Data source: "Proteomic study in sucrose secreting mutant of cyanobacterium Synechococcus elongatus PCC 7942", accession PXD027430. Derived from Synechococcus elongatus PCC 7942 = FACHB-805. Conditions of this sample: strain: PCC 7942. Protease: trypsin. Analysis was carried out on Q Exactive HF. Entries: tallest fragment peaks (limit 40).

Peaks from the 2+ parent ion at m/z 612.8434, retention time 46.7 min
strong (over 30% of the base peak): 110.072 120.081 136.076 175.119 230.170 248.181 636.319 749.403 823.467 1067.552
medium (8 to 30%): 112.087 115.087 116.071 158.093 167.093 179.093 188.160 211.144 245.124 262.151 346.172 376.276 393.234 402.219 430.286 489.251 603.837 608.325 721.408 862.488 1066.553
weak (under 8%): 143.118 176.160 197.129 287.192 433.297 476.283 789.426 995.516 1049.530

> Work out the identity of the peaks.
y1 175.119
y2 262.151
y4 476.283
y7 823.467
b1 287.192
b2 402.219
b3 489.251
b4 636.319
b5 749.403
b6 862.488
y1-NH3 158.093
y2-NH3 245.124
y3-NH3 346.172
a4 608.325
a5 721.408
precursor-H2O(2+) 603.837
R-NH3 immonium 112.087
F immonium 120.081
cleaved tag 230.170

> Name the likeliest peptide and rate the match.
#1 [+229.1629]-GDSFILTSR: near certain